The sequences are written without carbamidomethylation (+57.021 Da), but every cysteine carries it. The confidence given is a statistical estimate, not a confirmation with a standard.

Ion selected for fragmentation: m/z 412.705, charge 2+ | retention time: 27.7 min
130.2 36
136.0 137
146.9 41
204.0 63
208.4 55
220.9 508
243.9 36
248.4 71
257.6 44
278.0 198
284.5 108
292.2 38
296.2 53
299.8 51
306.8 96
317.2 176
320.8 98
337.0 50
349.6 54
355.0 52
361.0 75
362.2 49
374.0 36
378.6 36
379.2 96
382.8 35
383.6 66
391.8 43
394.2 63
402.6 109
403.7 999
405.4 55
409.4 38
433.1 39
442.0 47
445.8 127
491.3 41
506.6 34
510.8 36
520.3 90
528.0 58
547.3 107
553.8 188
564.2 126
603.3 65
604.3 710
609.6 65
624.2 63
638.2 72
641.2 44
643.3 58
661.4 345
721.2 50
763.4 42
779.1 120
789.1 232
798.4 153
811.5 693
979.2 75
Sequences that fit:
- YGGTEIGK (0.99)
Modifications: none; Elemental formula: C36H57N9O13; Calculated monoisotopic mass: 823.4076 Da; Bonds covered: 6 of 7; Source protein: Cadherin domain-containing protein, DUF4347 (dnm_038860, A0A975BLU0); Protein positions: 5753-5760; Taxon: Desulfonema magnum; Order not shown by the fragments: I6-G7
Explained peaks:
y1 146.9
b2 220.9
b3 278.0
y3 317.2
b4 379.2
precursor-H2O^2 403.7
y5 547.3
b6-H2O 603.3
y6 604.3
y7-H2O 643.3
y7 661.4

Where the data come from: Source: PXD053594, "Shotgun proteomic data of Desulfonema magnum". Sample origin: Desulfonema magnum str. Montpellier. Sample conditions: material: cells; medium: p-cresol; extract: whole-cell lysate, in-solution tryptic digest (shotgun). The peptides come from proteins digested with trypsin. The instrument used was Bruker Daltonics amaZon series. Fragment tolerance: 0.5 m/z.